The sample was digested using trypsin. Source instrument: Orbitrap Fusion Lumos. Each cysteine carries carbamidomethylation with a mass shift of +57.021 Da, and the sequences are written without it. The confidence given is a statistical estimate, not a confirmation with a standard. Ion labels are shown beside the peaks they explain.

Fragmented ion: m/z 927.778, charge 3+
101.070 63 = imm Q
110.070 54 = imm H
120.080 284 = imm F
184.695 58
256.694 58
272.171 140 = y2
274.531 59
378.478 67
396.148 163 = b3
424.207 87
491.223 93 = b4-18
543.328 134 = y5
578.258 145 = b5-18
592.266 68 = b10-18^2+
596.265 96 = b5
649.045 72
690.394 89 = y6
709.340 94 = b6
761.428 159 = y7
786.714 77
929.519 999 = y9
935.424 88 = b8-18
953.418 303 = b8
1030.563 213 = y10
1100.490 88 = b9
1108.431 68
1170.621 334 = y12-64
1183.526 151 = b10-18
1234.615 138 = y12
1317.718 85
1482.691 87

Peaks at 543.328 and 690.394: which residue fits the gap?
gap=147.066; residue=phenylalanine (F); residue mass=147.068

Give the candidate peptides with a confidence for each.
{"EEHLSIEDFTQAFGM(+15.99)TPAAFSALPR": "secure, 99%"}

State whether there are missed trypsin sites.
There are none.

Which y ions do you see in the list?
y2, y5, y6, y7, y9, y10 and y12.

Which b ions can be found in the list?
b3, b5, b6, b8 and b9.

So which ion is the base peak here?
For m/z 929.519, the assignment is y9: the last 9 residues (PAAFSALPR), charge 1+.